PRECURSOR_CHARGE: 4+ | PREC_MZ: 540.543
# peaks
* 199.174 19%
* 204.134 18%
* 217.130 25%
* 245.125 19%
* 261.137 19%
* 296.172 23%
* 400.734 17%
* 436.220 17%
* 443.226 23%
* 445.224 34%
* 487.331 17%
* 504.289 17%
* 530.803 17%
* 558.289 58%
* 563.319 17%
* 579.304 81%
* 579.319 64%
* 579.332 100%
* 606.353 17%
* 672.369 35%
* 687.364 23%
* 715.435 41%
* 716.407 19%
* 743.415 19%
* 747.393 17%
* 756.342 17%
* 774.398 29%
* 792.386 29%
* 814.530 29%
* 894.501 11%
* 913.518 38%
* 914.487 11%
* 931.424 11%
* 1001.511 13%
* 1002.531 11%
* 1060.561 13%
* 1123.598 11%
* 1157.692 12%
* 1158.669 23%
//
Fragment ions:
* 204.134 = y2 +GK
* 606.353 = y6
* 743.415 = y7 +H
* 913.518 = y9 +LG
* 530.803 = y10 2+ +F
* 579.332 = y11 2+ +P
* 558.289 = b5
* 792.386 = b7 +FS
* 1002.531 = b9 +PI
* 774.398 = b7-H2O
Leading candidate: SPPYIFSPIPFLGHAIAFGK
Certainty: highly likely, 90%
Lower-ranked matches: n/a
Modified residues: none
Formula: C108H155N23O24
Theoretical neutral mass: 2158.1615 Da
Matched intensity: 33%
Bonds covered: 8 of 19
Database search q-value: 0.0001
Protein: Lanosterol 14-alpha demethylase (CYP51A1, Q16850)
Observed mass: 2158.143 Da
Stretches of unproven order: S1-I5, F6-S7, P8-I9, L12-G13, A15-F18, G19-K20

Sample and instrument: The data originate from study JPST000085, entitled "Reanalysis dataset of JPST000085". The sample was taken from Homo sapiens. Digested with trypsin. The instrument used was TripleTOF 5600.